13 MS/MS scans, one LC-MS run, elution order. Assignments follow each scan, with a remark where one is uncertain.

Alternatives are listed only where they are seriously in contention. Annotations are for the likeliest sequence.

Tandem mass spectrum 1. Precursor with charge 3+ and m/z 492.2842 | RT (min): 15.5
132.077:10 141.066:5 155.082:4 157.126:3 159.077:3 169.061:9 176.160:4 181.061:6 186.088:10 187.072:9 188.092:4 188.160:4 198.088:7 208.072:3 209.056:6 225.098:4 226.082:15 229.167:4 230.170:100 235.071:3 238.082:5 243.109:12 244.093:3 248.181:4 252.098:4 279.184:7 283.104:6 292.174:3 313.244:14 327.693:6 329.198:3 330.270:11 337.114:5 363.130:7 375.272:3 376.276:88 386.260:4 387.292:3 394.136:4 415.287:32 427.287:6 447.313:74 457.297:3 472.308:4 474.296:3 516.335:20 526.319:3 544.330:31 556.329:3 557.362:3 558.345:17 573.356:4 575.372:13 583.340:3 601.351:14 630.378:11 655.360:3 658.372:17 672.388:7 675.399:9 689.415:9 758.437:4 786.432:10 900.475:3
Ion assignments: 159.077 (internal-GE-CO), 169.061 (internal-GE-H2O), 186.088 (internal-GQ), 187.072 (internal-GE), 226.082 (internal-GEG-H2O), 230.170 (whole tag), 243.109 (internal-QN), 244.093 (internal-GEG), 292.174 (b4-H2O²⁺), 330.270 (a1), 376.276 (y1), 387.292 (a2), 415.287 (b2), 447.313 (y2), 516.335 (a3), 526.319 (b3-H2O), 544.330 (b3), 557.362 (y3-H2O), 558.345 (y3-NH3), 573.356 (a4), 575.372 (y3), 583.340 (b4-H2O), 601.351 (b4), 630.378 (a5), 658.372 (b5), 672.388 (y4-NH3), 689.415 (y4), 758.437 (a6), 786.432 (b6), 900.475 (b7)
Best hit: K[TMT6plex]GEGGQNQAK[TMT6plex]
Confidence: 98%
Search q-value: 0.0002

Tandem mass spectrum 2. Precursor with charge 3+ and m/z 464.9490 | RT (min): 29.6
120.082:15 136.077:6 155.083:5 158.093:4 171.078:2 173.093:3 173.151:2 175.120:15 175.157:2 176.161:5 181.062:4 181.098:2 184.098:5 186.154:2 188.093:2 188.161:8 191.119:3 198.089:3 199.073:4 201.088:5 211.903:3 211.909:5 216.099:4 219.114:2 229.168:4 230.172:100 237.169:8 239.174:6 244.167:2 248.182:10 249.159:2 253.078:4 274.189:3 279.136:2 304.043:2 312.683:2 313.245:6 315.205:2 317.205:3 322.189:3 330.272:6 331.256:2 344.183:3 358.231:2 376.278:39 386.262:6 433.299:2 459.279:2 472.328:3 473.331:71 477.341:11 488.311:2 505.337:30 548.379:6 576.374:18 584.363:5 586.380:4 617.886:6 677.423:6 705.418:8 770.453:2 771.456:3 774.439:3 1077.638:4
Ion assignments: 120.082 (Imm-F), 173.093 (internal-AE-CO), 191.119 (internal-FA-CO), 198.089 (internal-SQ-H2O), 201.088 (internal-AE), 216.099 (internal-SQ), 219.114 (internal-FA), 230.172 (whole tag), 237.169 (y2²⁺), 244.167 (b2-H2O²⁺), 330.272 (a1), 376.278 (y1), 459.279 (parent-NH3³⁺), 473.331 (y2), 477.341 (a2), 488.311 (b2-NH3), 505.337 (b2), 548.379 (a3), 576.374 (b3), 584.363 (y3-NH3), 677.423 (a4), 705.418 (b4), 774.439 (b5-H2O)
Best hit: K[TMT6plex]FAESQPK[TMT6plex]
Confidence: 60%

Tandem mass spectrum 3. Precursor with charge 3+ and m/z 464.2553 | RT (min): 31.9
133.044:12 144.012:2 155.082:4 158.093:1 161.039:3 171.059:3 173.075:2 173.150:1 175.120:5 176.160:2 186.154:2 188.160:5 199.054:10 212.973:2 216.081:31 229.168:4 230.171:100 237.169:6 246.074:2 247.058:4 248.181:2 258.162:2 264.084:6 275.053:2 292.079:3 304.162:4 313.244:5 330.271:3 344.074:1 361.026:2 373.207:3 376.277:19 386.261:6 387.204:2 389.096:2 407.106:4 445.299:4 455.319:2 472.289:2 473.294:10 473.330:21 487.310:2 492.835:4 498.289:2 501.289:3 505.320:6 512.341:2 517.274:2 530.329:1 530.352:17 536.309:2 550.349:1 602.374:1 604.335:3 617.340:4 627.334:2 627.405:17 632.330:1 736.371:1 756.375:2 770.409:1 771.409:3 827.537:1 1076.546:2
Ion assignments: 133.044 (a1), 230.171 (whole tag), 237.169 (y2²⁺), 264.084 (a2), 292.079 (b2), 376.277 (y1), 389.096 (b3-H2O), 407.106 (b3), 455.319 (y2-H2O), 473.330 (y2), 492.835 (y5²⁺), 512.341 (y3-H2O), 530.352 (y3), 550.349 (y6²⁺), 604.335 (internal-MDK[TMT6plex]), 627.405 (y4)
Best hit: C[Carbamidomethyl]MDK[TMT6plex]PGPK[TMT6plex]
Confidence: 99%
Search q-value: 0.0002

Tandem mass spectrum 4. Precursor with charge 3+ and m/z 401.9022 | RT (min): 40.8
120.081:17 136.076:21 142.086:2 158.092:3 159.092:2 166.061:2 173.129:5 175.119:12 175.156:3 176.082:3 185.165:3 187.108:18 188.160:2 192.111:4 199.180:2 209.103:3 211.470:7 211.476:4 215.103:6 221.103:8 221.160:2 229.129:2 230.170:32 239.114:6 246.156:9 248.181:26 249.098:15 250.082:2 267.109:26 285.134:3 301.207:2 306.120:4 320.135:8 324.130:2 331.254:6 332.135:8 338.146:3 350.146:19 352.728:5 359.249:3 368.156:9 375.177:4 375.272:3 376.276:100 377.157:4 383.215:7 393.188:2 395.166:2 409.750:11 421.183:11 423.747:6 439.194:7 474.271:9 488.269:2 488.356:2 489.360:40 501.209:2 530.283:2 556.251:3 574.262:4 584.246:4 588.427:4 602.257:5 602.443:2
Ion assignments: 136.076 (Imm-Y), 230.170 (whole tag), 239.114 (a2), 249.098 (b2-H2O), 267.109 (b2), 350.146 (b3-H2O), 359.249 (y1-NH3), 368.156 (b3), 376.276 (y1), 421.183 (b4-H2O), 439.194 (b4), 489.360 (y2), 574.262 (a5), 584.246 (b5-H2O), 602.257 (b5), 602.443 (y3)
Best hit: EHTAYLIK[TMT6plex]
Confidence: 99%
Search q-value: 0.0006

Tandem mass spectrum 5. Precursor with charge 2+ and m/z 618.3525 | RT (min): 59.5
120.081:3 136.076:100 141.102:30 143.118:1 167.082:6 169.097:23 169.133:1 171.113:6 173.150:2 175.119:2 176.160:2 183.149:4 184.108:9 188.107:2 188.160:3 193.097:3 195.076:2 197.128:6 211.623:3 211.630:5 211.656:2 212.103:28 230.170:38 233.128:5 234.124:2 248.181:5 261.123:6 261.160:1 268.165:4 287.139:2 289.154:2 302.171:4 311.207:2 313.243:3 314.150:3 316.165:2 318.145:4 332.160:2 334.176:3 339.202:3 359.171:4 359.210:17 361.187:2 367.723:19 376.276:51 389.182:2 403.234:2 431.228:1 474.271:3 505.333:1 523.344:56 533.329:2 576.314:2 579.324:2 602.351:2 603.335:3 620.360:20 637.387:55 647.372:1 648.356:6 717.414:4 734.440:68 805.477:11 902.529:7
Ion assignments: 120.081 (Imm-F), 136.076 (Imm-Y), 141.102 (internal-PA-CO), 143.118 (a2), 169.097 (internal-PA), 171.113 (b2), 184.108 (internal-PN-CO), 212.103 (internal-PN), 230.170 (whole tag), 233.128 (internal-YP-CO), 261.123 (internal-YP), 316.165 (b3-H2O), 318.145 (internal-GYP), 332.160 (internal-YPA), 334.176 (b3), 359.171 (internal-PNF), 359.210 (y4-NH3²⁺), 367.723 (y4²⁺), 376.276 (y1), 389.182 (internal-GYPA), 403.234 (a4), 431.228 (b4), 505.333 (y2-H2O), 523.344 (y2), 620.360 (y3-NH3), 637.387 (y3), 717.414 (y4-NH3), 734.440 (y4), 805.477 (y5), 902.529 (y6)
Best hit: IGYPAPNFK[TMT6plex]
Confidence: 99%
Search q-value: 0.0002

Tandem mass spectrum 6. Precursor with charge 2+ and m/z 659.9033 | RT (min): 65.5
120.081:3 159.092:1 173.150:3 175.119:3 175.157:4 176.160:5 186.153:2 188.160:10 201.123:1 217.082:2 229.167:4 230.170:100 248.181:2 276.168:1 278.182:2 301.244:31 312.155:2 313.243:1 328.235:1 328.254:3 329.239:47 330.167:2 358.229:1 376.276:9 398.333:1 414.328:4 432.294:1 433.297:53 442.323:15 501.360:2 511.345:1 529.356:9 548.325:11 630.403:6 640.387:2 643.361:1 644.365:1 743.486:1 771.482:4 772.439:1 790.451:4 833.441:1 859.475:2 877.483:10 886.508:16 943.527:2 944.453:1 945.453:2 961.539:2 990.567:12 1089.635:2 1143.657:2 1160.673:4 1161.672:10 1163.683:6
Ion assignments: 201.123 (internal-IS), 217.082 (internal-SE), 230.170 (whole tag), 301.244 (a1), 312.155 (internal-ISE-H2O), 329.239 (b1), 330.167 (internal-ISE), 376.276 (y1), 414.328 (a2), 433.297 (y2), 442.323 (b2), 501.360 (a3), 511.345 (b3-H2O), 529.356 (b3), 548.325 (y3), 640.387 (b4-H2O), 743.486 (a5), 771.482 (b5), 772.439 (y5-H2O), 790.451 (y5), 859.475 (y6-H2O), 877.483 (y6), 886.508 (b6), 943.527 (b7), 990.567 (y7)
Best hit: [TMT6plex]-VISELN[Deamidated]GK[TMT6plex]
Confidence: 99%
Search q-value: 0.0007

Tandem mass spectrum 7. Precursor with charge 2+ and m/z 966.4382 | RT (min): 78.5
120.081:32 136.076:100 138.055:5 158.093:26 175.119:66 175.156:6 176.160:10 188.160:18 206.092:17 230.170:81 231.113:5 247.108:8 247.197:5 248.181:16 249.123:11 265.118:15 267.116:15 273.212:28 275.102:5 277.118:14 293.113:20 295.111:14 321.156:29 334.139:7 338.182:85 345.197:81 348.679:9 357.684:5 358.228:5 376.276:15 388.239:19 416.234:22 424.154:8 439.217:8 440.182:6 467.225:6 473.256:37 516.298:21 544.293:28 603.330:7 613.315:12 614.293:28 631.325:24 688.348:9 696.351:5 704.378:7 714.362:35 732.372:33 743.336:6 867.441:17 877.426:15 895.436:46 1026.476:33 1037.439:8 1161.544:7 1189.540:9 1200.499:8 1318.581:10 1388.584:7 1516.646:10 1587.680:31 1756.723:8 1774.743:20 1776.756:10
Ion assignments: 120.081 (Imm-F), 136.076 (Imm-Y), 158.093 (y1-NH3), 175.119 (y1), 230.170 (whole tag), 247.108 (internal-TY-H2O), 249.123 (internal-EF-CO), 265.118 (internal-TY), 267.116 (internal-YM-CO), 275.102 (internal-YE-H2O), 277.118 (internal-EF), 293.113 (internal-YE), 295.111 (internal-YM), 321.156 (y2-NH3), 338.182 (y2), 345.197 (b1), 388.239 (a2), 416.234 (b2), 424.154 (internal-MYE), 440.182 (internal-YEF), 467.225 (y3), 473.256 (b3), 516.298 (a4), 544.293 (b4), 603.330 (a5), 613.315 (b5-H2O), 614.293 (y4), 631.325 (b5), 704.378 (a6), 714.362 (b6-H2O), 732.372 (b6), 743.336 (y5), 867.441 (a7), 877.426 (b7-H2O), 895.436 (b7), 1026.476 (b8), 1037.439 (y7), 1161.544 (a9), 1189.540 (b9), 1200.499 (y8), 1318.581 (b10), 1388.584 (y10), 1516.646 (y12), 1587.680 (y13)
Best hit: [TMT6plex]-DAGASTYMYEFEYR
Confidence: 99%
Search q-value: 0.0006

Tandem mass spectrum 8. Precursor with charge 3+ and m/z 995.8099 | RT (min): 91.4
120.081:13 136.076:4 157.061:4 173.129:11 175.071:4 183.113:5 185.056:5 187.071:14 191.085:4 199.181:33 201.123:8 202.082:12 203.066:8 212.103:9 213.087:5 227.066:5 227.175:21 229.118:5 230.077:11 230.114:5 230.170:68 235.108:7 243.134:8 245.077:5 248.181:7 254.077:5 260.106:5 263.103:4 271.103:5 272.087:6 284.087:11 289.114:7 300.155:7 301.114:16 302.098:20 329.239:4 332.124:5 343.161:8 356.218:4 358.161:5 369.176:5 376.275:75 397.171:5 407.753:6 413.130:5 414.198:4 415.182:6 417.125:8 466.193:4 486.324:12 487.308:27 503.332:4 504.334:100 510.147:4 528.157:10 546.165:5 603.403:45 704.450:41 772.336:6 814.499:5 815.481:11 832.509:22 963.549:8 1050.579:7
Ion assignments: 120.081 (Imm-F), 157.061 (internal-SS-H2O), 173.129 (internal-SL-CO), 175.071 (internal-SS), 183.113 (internal-SL-H2O), 185.056 (internal-DS-H2O), 187.071 (internal-GE), 199.181 (a2), 201.123 (internal-SL), 202.082 (internal-SN), 203.066 (internal-DS), 212.103 (internal-QT-H2O), 227.066 (internal-ED-H2O), 227.175 (b2), 229.118 (internal-LD), 230.077 (internal-ND), 230.114 (internal-QT), 230.170 (whole tag), 235.108 (internal-FS), 243.134 (internal-LE), 245.077 (internal-ED), 260.106 (internal-MQ), 263.103 (internal-DF), 271.103 (internal-SSN-H2O), 284.087 (internal-EDG-H2O), 289.114 (internal-SSN), 300.155 (internal-DAL), 301.114 (internal-NDA), 302.098 (internal-EDG), 343.161 (internal-LND), 356.218 (b3), 358.161 (internal-LED), 376.275 (y1), 407.753 (y5-H2O²⁺), 414.198 (internal-LNDA), 415.182 (internal-LEDG), 417.125 (internal-DGED), 486.324 (y2-H2O), 487.308 (y2-NH3), 504.334 (y2), 603.403 (y3), 704.450 (y4), 772.336 (b7), 814.499 (y5-H2O), 815.481 (y5-NH3), 832.509 (y5), 963.549 (y6), 1050.579 (y7)
Best hit: LLEDGEDFSLNDALDSSNSMQTVQK[TMT6plex]
Confidence: 90%
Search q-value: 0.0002

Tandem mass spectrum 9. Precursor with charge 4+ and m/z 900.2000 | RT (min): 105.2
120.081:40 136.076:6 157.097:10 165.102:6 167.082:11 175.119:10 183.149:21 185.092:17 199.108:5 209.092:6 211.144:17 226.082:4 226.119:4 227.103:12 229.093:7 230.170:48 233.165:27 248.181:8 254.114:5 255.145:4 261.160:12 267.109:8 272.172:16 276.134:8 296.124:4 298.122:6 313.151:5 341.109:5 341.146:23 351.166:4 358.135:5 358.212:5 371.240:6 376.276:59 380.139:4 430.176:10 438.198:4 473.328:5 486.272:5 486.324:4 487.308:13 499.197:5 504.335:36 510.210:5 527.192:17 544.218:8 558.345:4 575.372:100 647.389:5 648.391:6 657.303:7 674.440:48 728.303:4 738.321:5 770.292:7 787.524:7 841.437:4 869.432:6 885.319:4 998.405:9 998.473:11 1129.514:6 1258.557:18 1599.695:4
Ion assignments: 120.081 (Imm-F), 157.097 (internal-PS-CO), 167.082 (internal-PS-H2O), 183.149 (internal-PL-CO), 185.092 (internal-PS), 199.108 (internal-EP-CO), 209.092 (internal-EP-H2O), 211.144 (internal-PL), 226.119 (internal-QP), 227.103 (internal-EP), 229.093 (internal-NN), 230.170 (whole tag), 233.165 (a2), 261.160 (b2), 267.109 (internal-HE), 276.134 (internal-FQ), 313.151 (internal-QPS), 341.146 (internal-PEN), 358.212 (internal-PLF), 376.276 (y1), 430.176 (internal-PSMN), 438.198 (internal-PENP), 486.272 (internal-PLFQ), 486.324 (y2-H2O), 487.308 (y2-NH3), 504.335 (y2), 510.210 (internal-GWHE), 527.192 (internal-HEME), 544.218 (internal-PSMNN), 558.345 (y3-NH3), 575.372 (y3), 657.303 (internal-PSMNNL), 674.440 (y4), 787.524 (y5), 841.437 (a7), 869.432 (b7), 998.473 (b8), 1129.514 (b9), 1258.557 (b10)
Best hit: FILDGWHEMEPENPLFQPSPSMNNLVAQK[TMT6plex]
Confidence: 90%
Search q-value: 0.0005

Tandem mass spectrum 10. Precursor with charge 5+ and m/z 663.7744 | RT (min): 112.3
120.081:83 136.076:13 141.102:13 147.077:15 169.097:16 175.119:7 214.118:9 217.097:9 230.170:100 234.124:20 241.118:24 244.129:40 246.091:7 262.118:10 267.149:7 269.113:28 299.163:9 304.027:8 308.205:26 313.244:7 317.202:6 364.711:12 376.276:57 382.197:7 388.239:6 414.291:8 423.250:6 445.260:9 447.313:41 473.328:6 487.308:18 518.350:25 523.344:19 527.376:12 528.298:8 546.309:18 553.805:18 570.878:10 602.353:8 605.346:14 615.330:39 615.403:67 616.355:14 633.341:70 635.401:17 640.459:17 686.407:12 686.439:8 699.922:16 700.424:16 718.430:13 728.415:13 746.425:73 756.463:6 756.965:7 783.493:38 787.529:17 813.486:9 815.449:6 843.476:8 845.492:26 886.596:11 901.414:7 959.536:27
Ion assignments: 120.081 (Imm-F), 141.102 (internal-PA-CO), 169.097 (internal-PA), 214.118 (internal-VN), 230.170 (whole tag), 234.124 (internal-NF-CO), 262.118 (internal-NF), 308.205 (y4²⁺), 317.202 (b1), 376.276 (y1), 388.239 (b2), 445.260 (b3), 447.313 (y2), 487.308 (internal-EK[TMT6plex]), 518.350 (y3), 528.298 (b4-H2O), 546.309 (b4), 570.878 (y7²⁺), 605.346 (a5), 615.330 (b5-H2O), 615.403 (y4), 616.355 (internal-EEK[TMT6plex]), 633.341 (b5), 635.401 (y8²⁺), 686.439 (y5), 699.922 (y9²⁺), 700.424 (y9²⁺ iso1), 718.430 (a6), 728.415 (b6-H2O), 746.425 (b6), 756.463 (y10²⁺), 756.965 (y10²⁺ iso1), 783.493 (y6), 813.486 (y11²⁺), 845.492 (b7), 959.536 (b8)
Best hit: [TMT6plex]-SAGTSLVNFFSSLM[Oxidation]NLEEK[TMT6plex]PAPAAK[TMT6plex] isolated at M+2
Confidence: 90%
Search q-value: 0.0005

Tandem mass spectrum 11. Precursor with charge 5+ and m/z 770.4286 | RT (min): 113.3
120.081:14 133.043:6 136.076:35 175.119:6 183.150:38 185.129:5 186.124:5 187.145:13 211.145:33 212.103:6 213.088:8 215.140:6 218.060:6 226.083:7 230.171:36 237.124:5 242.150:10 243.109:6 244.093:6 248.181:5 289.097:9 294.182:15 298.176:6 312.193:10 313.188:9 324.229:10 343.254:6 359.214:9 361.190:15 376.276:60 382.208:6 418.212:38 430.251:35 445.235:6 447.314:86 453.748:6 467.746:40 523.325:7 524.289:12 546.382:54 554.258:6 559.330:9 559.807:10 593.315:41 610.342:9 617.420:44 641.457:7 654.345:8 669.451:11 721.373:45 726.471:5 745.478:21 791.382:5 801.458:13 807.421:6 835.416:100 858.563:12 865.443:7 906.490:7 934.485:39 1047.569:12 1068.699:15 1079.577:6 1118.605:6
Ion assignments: 133.043 (Imm-C(cam)), 136.076 (Imm-Y), 183.150 (internal-IP-CO), 185.129 (internal-LA), 187.145 (internal-LT-CO), 211.145 (internal-IP), 215.140 (internal-LT), 218.060 (internal-GC[Carbamidomethyl]), 230.171 (whole tag), 242.150 (internal-LQ), 243.109 (internal-QN), 244.093 (internal-DQ), 289.097 (internal-AGC[Carbamidomethyl]), 294.182 (internal-PLT-H2O), 312.193 (internal-PLT), 313.188 (internal-LQA), 324.229 (internal-IPL), 359.214 (b1), 376.276 (y1), 430.251 (b2), 447.314 (y2), 523.325 (internal-PILQA), 546.382 (y3), 593.315 (b3), 617.420 (y4), 721.373 (b4), 745.478 (y5), 807.421 (a5), 835.416 (b5), 858.563 (y6), 906.490 (a6), 934.485 (b6), 1047.569 (b7), 1068.699 (y8), 1118.605 (b8)
Best hit: [TMT6plex]-EAYQNVLAAGC[Carbamidomethyl]IPLTLGGDQTITYPILQAVAK[TMT6plex] isolated at M+1
Confidence: 90%
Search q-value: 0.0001

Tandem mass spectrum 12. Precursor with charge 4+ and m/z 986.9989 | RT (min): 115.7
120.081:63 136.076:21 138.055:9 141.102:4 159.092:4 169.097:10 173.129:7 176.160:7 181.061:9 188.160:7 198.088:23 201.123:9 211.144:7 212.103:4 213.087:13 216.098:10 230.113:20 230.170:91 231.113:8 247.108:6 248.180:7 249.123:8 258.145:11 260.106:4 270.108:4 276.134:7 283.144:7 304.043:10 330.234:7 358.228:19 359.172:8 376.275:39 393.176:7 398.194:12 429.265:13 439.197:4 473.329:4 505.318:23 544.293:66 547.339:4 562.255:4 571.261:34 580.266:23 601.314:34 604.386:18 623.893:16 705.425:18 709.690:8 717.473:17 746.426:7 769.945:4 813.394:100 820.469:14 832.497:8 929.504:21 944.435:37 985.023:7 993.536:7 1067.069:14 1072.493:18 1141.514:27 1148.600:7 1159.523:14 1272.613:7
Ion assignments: 120.081 (Imm-F), 136.076 (Imm-Y), 173.129 (internal-SL-CO), 198.088 (internal-QS-H2O), 201.123 (internal-SL), 212.103 (internal-TQ-H2O), 213.087 (internal-PD), 216.098 (internal-QS), 230.113 (internal-TQ), 230.170 (whole tag), 231.113 (internal-FT-H2O), 249.123 (internal-FT), 260.106 (internal-MQ), 270.108 (internal-DGP), 276.134 (internal-FQ), 330.234 (a1), 358.228 (b1), 376.275 (y1), 393.176 (internal-TQY), 429.265 (b2), 439.197 (internal-QYF), 505.318 (y2), 544.293 (b3), 601.314 (b4), 604.386 (y3), 623.893 (y7²⁺), 705.425 (y8²⁺), 717.473 (y4), 769.945 (y9²⁺), 813.394 (b6), 820.469 (y10²⁺), 832.497 (y5), 929.504 (y12²⁺), 944.435 (b7), 985.023 (y13-NH3²⁺), 993.536 (y13²⁺), 1067.069 (y14²⁺), 1072.493 (b8), 1141.514 (b9-H2O), 1148.600 (y15²⁺), 1159.523 (b9), 1272.613 (b10)
Best hit: [TMT6plex]-QADGPDMQSLFTQYFQSMTEYGK[TMT6plex]DLVEK[TMT6plex] isolated at M+1
Confidence: 98%
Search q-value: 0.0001

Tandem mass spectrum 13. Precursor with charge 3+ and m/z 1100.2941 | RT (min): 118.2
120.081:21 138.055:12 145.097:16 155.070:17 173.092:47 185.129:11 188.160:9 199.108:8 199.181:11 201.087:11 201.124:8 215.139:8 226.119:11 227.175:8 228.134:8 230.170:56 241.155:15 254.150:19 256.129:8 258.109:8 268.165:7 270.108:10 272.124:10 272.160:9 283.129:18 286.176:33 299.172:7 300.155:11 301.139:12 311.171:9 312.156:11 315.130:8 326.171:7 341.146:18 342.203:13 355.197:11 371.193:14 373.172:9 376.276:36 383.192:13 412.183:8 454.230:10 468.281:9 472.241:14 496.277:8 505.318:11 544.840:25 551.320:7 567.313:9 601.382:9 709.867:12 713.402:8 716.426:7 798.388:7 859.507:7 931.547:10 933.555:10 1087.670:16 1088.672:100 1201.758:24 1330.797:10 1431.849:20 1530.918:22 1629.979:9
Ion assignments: 145.097 (a2), 173.092 (b2), 185.129 (internal-AL), 199.181 (internal-LL-CO), 201.087 (internal-AE), 201.124 (internal-SL), 215.139 (internal-LT), 227.175 (internal-LL), 228.134 (internal-AGV), 230.170 (whole tag), 254.150 (internal-ASL-H2O), 258.109 (internal-DAA), 268.165 (b3-H2O), 272.124 (internal-AEA), 272.160 (internal-ASL), 286.176 (b3), 299.172 (internal-AAGV), 300.155 (internal-LDA), 315.130 (internal-DAAG), 342.203 (internal-LLD), 371.193 (internal-LDAA), 373.172 (internal-TAEA), 376.276 (y1), 496.277 (b5-H2O), 505.318 (y2), 544.840 (y5²⁺), 567.313 (b6-H2O), 601.382 (y6²⁺), 713.402 (internal-PK[TMT6plex]EE), 716.426 (y8²⁺), 1088.672 (y5), 1201.758 (y6), 1330.797 (y7), 1431.849 (y8), 1530.918 (y9), 1629.979 (y10)
Best hit: TALLDAAGVASLLTTAEAVVTEIPK[TMT6plex]EEK[TMT6plex]
Confidence: 90%
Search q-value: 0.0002

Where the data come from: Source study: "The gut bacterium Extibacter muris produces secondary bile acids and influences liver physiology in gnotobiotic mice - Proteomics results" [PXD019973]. Sample source (organism): Mus musculus. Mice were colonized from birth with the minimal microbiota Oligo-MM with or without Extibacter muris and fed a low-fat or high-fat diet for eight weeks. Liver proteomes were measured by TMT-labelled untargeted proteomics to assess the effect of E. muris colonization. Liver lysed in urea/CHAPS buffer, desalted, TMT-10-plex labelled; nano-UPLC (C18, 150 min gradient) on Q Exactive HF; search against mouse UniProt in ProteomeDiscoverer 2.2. The sample: material: liver. enzyme=trypsin. MS instrument: Q Exactive HF.